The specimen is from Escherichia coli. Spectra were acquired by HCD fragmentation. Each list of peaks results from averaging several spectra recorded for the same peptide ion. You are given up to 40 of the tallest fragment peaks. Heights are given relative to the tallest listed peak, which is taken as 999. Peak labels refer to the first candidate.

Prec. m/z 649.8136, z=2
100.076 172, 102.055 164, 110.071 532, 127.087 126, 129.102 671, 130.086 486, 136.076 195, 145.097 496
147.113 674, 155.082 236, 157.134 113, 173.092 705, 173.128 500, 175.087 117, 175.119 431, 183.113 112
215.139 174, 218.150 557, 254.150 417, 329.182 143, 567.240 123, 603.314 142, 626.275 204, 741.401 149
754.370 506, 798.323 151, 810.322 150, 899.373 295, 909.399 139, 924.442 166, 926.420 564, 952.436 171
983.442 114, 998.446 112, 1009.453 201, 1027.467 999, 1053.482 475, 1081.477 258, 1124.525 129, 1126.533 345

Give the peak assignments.
147.113 is y1, 218.150 is y2, 926.420 is y9, 1027.467 is y10, 1126.533 is y11, 173.092 is b2, 567.240 is b6, 952.436 is b10, 1081.477 is b11, 129.102 is y1-H2O, 130.086 is y1-NH3, 329.182 is y3-H2O, 909.399 is y9-NH3, 1009.453 is y10-H2O, 155.082 is b2-H2O, 254.150 is b3-H2O, 145.097 is a2, 924.442 is a10, 1053.482 is a11, 102.055 is E immonium

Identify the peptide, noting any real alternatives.
ATVTGDGLSQEAK plus a sodium ion in place of a proton (+21.982 Da), site not determined (confidence 0.99)